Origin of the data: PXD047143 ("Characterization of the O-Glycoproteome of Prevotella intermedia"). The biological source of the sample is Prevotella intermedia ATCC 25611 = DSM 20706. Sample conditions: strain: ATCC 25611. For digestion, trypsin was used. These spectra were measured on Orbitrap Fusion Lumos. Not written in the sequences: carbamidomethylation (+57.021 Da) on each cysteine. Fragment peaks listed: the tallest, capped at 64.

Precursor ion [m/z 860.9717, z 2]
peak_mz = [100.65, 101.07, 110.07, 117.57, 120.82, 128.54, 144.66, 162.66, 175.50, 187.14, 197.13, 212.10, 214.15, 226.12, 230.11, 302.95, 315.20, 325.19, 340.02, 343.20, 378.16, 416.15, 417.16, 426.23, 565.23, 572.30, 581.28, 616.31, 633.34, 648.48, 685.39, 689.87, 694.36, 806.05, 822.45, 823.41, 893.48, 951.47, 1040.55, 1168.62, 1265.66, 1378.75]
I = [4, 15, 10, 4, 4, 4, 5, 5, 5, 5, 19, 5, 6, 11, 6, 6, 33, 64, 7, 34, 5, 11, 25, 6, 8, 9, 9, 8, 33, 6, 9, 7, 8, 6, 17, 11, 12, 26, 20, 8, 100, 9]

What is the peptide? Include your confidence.
LTQLPQFAHIEQPAK (0.99)

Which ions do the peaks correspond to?
| m/z | ion |
|---|---|
| 1265.66 | y11 |
| 325.19 | b3-H2O |
| 343.20 | b3 |
| 315.20 | y3 |
| 633.34 | y11²⁺ |
| 1040.55 | y9 |
| 197.13 | b2-H2O |
| 822.45 | y7 |
| 101.07 | imm(Q) |
| 893.48 | y8 |
| 226.12 | internal PQ |
| 110.07 | imm(H) |
| 685.39 | y6 |
| 1378.75 | y12 |
| 572.30 | y5 |
| 581.28 | internal PQFAH |
| 1168.62 | y10 |
| 694.36 | internal PQFAHI |
| 689.87 | y12²⁺ |
| 230.11 | internal TQ |
| 426.23 | y4-NH3 |
| 212.10 | internal TQ-H2O |
| 187.14 | a2 |

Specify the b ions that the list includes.
b3.

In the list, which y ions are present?
y3, y5, y6, y7, y8, y9, y10, y11 and y12.

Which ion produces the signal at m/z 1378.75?
m/z 1378.75 is labelled y12, which refers to the last 12 residues (LPQFAHIEQPAK), charge 1+.